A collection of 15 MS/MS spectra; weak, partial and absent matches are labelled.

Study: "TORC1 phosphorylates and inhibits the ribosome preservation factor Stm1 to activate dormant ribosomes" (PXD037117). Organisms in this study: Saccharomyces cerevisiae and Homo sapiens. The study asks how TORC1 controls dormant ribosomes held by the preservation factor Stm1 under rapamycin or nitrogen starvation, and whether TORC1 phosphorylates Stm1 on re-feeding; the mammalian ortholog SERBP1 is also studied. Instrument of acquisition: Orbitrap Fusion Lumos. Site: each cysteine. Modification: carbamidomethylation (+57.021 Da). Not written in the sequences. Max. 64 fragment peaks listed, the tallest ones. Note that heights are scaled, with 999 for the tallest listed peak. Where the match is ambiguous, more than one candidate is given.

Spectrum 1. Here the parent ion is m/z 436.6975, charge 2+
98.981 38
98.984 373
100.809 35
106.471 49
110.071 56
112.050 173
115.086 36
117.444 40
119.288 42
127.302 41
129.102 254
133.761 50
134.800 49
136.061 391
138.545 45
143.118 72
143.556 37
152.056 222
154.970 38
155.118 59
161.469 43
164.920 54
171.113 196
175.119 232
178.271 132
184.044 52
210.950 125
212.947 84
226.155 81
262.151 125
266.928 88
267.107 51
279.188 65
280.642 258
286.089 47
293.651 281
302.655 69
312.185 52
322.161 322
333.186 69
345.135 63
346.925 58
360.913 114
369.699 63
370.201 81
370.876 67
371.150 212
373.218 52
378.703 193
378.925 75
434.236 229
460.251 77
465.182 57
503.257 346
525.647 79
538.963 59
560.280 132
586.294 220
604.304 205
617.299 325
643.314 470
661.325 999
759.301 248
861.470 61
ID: IGTS(ph)TASR
Match confidence: 95%
Could also be: none found
Fragment matches: a2 (143.118) | b2 (171.113) | y1 (175.119) | y2 (262.151) | y6-H3PO4²⁺ (302.655) | y3 (333.186) | y7-H2O²⁺ (371.150) | y4 (434.236) | y5-H3PO4 (503.257) | y6-H3PO4 (604.304) | y7-H3PO4 (661.325) | y7 (759.301)

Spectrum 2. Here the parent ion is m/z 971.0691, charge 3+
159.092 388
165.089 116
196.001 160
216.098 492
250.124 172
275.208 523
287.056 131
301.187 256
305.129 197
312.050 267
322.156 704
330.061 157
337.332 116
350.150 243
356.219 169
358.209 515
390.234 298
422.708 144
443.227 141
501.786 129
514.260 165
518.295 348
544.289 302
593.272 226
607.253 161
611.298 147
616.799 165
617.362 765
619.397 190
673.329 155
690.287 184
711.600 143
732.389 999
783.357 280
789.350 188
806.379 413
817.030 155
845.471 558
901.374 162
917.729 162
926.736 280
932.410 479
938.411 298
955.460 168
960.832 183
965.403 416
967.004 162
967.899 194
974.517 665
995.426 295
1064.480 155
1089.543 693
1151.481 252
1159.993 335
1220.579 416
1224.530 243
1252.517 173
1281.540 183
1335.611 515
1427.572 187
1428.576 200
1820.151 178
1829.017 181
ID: WYKDNVGNSS(ph)DTEDMDEIDVQDKK
Match confidence: 70%
Could also be: WYKDNVGNS(ph)SDTEDMDEIDVQDKK (25%)
Fragment matches, assuming the first: immonium W (159.092) | y2 (275.208) | a2 (322.156) | b2 (350.150) | y3 (390.234) | y4 (518.295) | b4 (593.272) | y5 (617.362) | b5-NH3 (690.287) | y6 (732.389) | y13²⁺ (783.357) | b6-NH3 (789.350) | b6 (806.379) | y7 (845.471) | precursor-H3PO4³⁺ (938.411) | b16-NH3²⁺ (960.832) | precursor-NH3³⁺ (965.403) | y8 (974.517) | b9 (1064.480) | y9 (1089.543) | y10 (1220.579) | y22²⁺ (1281.540) | y11 (1335.611)

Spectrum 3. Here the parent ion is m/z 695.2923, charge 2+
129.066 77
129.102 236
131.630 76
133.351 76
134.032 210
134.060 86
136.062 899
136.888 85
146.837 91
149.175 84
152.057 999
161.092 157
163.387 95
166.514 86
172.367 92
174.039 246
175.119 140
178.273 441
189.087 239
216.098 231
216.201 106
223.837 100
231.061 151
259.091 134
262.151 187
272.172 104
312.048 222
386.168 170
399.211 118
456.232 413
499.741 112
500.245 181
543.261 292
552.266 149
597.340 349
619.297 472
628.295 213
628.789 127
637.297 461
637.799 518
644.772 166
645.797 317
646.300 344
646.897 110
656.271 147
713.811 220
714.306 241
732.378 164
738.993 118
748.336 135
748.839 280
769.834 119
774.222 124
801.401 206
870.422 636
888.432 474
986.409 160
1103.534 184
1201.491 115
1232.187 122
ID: TSSQSS(ph)IYGHSR
Match confidence: 90%
Could also be: TSSQS(ph)SIYGHSR (5%)
Fragment matches, assuming the first: a2 (161.092) | y1 (175.119) | b2 (189.087) | y2 (262.151) | b4-H2O (386.168) | y3 (399.211) | y4 (456.232) | y10-H3PO4²⁺ (552.266) | y5 (619.297) | y11²⁺ (644.772) | precursor-H3PO4²⁺ (646.300) | y6 (732.378) | y7-H3PO4 (801.401) | y8-H3PO4 (888.432) | y8 (986.409) | y10-H3PO4 (1103.534) | y10 (1201.491)

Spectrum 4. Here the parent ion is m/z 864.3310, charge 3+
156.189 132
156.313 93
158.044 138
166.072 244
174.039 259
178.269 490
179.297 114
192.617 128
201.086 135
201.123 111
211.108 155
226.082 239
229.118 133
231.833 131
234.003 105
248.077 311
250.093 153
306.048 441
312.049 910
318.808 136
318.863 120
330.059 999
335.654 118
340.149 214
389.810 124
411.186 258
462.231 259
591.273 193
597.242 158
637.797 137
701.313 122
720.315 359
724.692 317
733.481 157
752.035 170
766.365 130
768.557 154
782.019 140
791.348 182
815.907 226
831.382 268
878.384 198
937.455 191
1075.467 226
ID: none found

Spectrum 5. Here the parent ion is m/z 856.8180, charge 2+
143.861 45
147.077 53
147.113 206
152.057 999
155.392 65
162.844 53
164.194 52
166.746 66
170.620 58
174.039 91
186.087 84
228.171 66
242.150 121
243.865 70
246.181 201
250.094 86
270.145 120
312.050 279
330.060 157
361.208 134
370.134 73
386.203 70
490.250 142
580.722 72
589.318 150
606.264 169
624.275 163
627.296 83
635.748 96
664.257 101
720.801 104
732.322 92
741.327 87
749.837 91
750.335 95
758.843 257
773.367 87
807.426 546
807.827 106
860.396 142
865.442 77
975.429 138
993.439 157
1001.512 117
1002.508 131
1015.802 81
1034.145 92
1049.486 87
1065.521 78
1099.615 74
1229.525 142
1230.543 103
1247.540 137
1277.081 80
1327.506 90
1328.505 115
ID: SSIGS(ph)QDSS(ph)DVEDVK
Match confidence: 40%
Could also be: S(ph)SIGSQDSS(ph)DVEDVK (15%); SS(ph)IGSQDSS(ph)DVEDVK (15%); SSIGS(ph)QDS(ph)SDVEDVK (10%)
Fragment matches, assuming the first: a2 (147.077) | y1 (147.113) | y2-H2O (228.171) | y2 (246.181) | b3-H2O (270.145) | y3 (361.208) | y4 (490.250) | y5 (589.318) | y11-H3PO4²⁺ (635.748) | y12-H3PO4²⁺ (664.257) | y13-H3PO4²⁺ (720.801) | y7-H3PO4 (773.367) | precursor-H3PO4²⁺ (807.827) | y8-H3PO4 (860.396) | y9-H3PO4 (975.429) | y12-H3PO4 (1327.506) | y12-H3PO4 iso1 (1328.505)

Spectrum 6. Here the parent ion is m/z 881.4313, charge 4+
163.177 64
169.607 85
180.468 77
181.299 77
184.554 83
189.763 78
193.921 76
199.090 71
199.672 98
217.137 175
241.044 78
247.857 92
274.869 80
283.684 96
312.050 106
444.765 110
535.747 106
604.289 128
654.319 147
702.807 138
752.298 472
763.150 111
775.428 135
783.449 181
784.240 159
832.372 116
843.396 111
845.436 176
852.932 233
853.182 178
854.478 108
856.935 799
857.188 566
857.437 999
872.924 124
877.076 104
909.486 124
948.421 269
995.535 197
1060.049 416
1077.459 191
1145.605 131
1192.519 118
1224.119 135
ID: unidentified

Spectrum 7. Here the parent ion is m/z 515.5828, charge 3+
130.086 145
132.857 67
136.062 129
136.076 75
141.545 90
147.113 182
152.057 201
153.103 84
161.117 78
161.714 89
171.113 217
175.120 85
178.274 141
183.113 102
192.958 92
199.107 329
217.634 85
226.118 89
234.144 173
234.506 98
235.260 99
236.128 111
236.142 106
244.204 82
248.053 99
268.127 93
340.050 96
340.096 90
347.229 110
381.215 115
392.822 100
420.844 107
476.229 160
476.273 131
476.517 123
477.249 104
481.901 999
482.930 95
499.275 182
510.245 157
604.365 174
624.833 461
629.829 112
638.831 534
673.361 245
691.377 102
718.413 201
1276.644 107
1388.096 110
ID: TPS(ph)LSNFNKELSK
Match confidence: 75%
Could also be: TPSLS(ph)NFNKELSK (25%)
Fragment matches, assuming the first: y1-NH3 (130.086) | y1 (147.113) | a2 (171.113) | b2 (199.107) | y2 (234.144) | b3-H3PO4 (268.127) | y3 (347.229) | b4-H3PO4 (381.215) | y4 (476.273) | y12³⁺ (481.901) | y5 (604.365) | y11-H3PO4²⁺ (624.833) | y12-H3PO4²⁺ (673.361) | y6 (718.413)

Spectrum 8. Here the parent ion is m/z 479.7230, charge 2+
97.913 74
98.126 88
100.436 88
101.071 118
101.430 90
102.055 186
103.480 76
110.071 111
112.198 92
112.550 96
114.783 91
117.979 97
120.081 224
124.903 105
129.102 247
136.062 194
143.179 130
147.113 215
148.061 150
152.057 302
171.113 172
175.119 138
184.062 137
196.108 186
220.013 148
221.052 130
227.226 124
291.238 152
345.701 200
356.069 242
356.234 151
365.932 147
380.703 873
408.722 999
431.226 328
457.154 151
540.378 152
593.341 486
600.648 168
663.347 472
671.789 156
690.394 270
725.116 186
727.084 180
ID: none found

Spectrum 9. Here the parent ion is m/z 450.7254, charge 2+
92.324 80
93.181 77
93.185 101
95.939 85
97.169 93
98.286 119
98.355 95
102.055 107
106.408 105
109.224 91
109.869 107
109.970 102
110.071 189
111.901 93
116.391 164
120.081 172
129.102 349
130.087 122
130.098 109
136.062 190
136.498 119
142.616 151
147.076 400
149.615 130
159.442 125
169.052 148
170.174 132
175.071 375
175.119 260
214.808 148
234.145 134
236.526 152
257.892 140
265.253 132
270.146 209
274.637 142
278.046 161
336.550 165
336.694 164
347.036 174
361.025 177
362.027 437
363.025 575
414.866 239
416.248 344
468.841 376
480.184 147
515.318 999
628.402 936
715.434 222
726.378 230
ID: SSLVS(ph)LSK
Match confidence: 95%
Could also be: none found
Fragment matches: y1-H2O (129.102) | y1-NH3 (130.087) | a2 (147.076) | b2 (175.071) | y2 (234.145) | b3-H2O (270.146) | y4-H3PO4 (416.248) | y5-H3PO4 (515.318) | y6-H3PO4 (628.402) | y7-H3PO4 (715.434) | y6 (726.378)

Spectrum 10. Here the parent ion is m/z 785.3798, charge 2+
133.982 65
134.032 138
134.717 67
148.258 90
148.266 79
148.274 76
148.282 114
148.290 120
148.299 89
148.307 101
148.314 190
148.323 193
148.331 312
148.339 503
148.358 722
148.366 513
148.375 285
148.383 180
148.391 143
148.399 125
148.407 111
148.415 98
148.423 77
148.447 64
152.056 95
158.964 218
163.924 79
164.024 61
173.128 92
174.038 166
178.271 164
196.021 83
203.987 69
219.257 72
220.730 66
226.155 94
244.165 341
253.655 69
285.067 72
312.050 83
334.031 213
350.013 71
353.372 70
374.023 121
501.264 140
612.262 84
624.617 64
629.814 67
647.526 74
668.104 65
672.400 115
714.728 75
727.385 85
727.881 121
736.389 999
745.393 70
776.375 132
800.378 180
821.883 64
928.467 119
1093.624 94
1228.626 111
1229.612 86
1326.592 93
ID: not identified

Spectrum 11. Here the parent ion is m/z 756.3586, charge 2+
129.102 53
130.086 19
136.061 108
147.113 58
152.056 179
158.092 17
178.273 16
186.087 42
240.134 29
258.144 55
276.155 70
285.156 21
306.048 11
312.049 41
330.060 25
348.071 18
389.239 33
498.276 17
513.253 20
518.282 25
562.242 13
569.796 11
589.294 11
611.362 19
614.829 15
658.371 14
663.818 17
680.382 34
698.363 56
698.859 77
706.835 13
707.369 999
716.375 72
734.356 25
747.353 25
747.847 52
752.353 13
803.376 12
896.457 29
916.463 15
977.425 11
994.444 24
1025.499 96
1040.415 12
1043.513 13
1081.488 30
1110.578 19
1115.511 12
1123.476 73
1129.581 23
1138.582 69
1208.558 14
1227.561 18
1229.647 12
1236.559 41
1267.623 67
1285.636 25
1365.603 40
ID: unknown

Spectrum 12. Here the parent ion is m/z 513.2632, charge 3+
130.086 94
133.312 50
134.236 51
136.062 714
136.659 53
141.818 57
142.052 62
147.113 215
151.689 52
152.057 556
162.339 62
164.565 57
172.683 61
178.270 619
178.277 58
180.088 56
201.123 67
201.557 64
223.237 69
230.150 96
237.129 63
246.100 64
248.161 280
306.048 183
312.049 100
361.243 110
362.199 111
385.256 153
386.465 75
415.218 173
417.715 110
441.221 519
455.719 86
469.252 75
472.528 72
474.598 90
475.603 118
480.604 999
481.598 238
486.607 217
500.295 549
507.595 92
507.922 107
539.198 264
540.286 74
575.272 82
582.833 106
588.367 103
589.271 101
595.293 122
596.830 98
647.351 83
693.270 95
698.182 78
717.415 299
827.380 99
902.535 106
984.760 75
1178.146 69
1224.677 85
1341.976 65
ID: S(ph)NRTPGKENLLTK
Match confidence: 50%
Could also be: SNRT(ph)PGKENLLTK (50%)
Fragment matches, assuming the first: y1-NH3 (130.086) | y1 (147.113) | y2-H2O (230.150) | y2 (248.161) | y3 (361.243) | b7-H3PO4²⁺ (362.199) | b4-H3PO4 (441.221) | int. NRTP (469.252) | precursor-H3PO4³⁺ (480.604) | y9²⁺ (500.295) | b4 (539.198) | b10-H3PO4²⁺ (540.286) | y5 (588.367) | b10²⁺ (589.271) | b6-H3PO4 (595.293) | b11-H3PO4²⁺ (596.830) | b12-H3PO4²⁺ (647.351) | b6 (693.270) | y6 (717.415) | y8 (902.535)

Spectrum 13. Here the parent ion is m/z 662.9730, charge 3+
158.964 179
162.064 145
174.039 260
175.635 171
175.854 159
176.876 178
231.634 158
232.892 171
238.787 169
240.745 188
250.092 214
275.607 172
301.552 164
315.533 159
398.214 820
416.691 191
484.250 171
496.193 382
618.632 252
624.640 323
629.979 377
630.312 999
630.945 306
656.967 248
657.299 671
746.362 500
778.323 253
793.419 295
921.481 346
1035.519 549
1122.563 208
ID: unidentified

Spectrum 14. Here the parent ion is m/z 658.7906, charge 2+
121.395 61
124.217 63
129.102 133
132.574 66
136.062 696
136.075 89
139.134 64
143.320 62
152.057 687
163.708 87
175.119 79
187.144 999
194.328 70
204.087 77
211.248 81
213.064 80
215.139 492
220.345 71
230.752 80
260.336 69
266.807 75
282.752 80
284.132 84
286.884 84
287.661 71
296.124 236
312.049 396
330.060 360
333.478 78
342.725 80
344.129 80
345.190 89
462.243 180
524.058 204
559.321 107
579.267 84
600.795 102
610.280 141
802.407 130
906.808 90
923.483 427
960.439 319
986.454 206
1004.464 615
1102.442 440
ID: TLSDNETITS(ph)R
Match confidence: 55%
Could also be: TLSDNET(ph)ITSR (20%); TLSDNETIT(ph)SR (20%)
Fragment matches, assuming the first: y1 (175.119) | a2 (187.144) | b2 (215.139) | y3-H3PO4 (345.190) | y5-H3PO4 (559.321) | y7-H3PO4 (802.407) | y9-H3PO4 (1004.464) | y9 (1102.442)

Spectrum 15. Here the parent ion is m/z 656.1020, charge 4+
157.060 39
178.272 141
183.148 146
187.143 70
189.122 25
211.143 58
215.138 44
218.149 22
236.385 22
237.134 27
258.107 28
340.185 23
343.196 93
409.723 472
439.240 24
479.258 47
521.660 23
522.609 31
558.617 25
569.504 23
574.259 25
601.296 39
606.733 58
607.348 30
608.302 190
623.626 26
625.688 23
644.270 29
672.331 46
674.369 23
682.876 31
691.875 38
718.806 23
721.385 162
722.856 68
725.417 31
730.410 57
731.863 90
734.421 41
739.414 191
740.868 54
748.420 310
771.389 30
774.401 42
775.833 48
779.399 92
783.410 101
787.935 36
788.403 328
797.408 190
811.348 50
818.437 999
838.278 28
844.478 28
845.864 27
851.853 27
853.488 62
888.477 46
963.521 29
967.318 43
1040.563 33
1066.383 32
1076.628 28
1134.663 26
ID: no reliable match